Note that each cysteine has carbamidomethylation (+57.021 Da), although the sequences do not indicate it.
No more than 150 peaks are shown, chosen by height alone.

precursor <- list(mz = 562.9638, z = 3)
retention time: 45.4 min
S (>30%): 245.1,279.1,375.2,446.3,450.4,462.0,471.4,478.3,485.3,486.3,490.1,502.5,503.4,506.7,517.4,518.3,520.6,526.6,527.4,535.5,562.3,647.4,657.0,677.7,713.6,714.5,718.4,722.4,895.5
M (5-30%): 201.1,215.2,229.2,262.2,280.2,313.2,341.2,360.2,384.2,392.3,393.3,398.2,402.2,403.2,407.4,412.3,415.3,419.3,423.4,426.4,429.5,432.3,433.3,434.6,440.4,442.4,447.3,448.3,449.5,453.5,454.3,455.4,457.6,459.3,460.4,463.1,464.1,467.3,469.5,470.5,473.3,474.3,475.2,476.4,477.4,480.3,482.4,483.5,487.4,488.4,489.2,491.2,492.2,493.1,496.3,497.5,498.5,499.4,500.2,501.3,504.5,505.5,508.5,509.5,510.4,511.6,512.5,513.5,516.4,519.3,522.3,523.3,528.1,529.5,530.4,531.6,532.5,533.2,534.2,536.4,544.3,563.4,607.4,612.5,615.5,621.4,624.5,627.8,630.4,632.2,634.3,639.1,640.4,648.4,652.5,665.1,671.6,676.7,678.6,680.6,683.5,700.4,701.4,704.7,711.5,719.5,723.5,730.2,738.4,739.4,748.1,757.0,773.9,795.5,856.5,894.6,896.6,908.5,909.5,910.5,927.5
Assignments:
y2+ 262.2
y4+ 446.3
y6+ 647.4
y7+ 718.4
y10++ 488.4
b9+ 856.5
b10++ 485.3
b13++ 621.4
y3+ or b4+ 375.2
y13++ or b14++ 657.0
y14++ or b15++ 713.6
y15++ or b16++ 757.0
y6+ isotope 648.4
y7+ isotope 719.5
Potential peptides:
1) SSSIHSIGSLASNALSR (prob. 99%)
Monoisotopic mass: 1685.8697 Da
Share of listed intensity explained: 14%
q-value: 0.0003
Source protein: Glycerol-3-phosphate O-acyltransferase 2 (GPT2, P36148)
Observed mass: 1685.870 Da
Order not fixed by the main ion series: S1-I7, G8-S9, S12-N13, A14-L15, S16-R17

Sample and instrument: Sampled organism(s): Saccharomyces cerevisiae. Recorded for this sample: material: cells; treatment: DSSO crosslinking 2.5 mM; extract: GFP-Trap pull-down. Proteolytic enzyme: trypsin. Data were collected with CID fragmentation on LTQ Orbitrap Velos. MS2 resolution: low (0.5 m/z tolerance).